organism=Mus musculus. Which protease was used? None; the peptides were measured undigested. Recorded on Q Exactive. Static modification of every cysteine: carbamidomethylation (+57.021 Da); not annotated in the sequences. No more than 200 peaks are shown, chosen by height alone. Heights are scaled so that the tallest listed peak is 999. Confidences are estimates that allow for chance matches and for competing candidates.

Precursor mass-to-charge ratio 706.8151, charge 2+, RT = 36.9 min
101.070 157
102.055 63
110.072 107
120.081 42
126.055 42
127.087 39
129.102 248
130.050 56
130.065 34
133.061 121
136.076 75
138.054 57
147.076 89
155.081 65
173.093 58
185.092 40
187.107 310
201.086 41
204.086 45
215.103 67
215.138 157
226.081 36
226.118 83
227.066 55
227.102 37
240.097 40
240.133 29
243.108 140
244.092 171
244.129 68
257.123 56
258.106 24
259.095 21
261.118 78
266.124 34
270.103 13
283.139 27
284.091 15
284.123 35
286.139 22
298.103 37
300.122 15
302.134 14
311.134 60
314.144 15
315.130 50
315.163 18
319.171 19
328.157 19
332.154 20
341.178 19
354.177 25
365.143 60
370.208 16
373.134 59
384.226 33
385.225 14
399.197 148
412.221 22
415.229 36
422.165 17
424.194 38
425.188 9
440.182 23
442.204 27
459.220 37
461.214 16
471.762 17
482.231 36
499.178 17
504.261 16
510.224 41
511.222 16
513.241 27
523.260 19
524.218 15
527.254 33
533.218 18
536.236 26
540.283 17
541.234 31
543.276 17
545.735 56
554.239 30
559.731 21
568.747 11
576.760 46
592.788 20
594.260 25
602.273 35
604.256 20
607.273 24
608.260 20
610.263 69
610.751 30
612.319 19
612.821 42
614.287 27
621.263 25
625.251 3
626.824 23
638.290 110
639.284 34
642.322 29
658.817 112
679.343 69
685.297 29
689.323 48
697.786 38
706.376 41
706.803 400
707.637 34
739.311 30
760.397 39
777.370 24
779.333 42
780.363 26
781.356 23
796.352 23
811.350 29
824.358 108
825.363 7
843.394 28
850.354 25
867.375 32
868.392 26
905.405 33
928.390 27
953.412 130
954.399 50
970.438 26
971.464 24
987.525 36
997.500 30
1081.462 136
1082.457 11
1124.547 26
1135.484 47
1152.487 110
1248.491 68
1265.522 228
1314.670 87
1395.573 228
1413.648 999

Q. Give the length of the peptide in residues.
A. Residues: 12.

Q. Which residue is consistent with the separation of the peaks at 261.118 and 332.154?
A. Between the peaks lies a gap of 71.036, matching alanine (A), for which the residue mass is 71.037.

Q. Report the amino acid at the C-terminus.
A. Asparagine, symbol N.

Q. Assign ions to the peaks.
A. {"133.061": "y1+", "261.118": "y2+", "332.154": "y3+", "215.103": "b2+", "302.134": "b3+", "510.224": "b5+", "638.290": "b6+", "824.358": "b7+", "953.412": "b8+", "1081.462": "b9+", "541.234": "b9++", "1152.487": "b10+", "576.760": "b10++", "243.108": "y2-H2O+", "244.092": "y2-NH3+", "314.144": "y3-H2O+", "315.130": "y3-NH3+", "442.204": "y4-H2O+", "284.123": "b3-H2O+", "621.263": "b6-NH3+", "311.134": "b6-NH3++", "1135.484": "b10-NH3+", "187.107": "a2+", "482.231": "a5+", "424.194": "int. SAHQ", "101.070": "imm(Q)", "102.055": "imm(E)", "110.072": "imm(H)", "825.363": "b7+ M+1", "1082.457": "b9+ M+1"}

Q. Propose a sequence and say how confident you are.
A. DVSAHQWEQAQN (99%)

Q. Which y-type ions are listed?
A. y1, y2 and y3.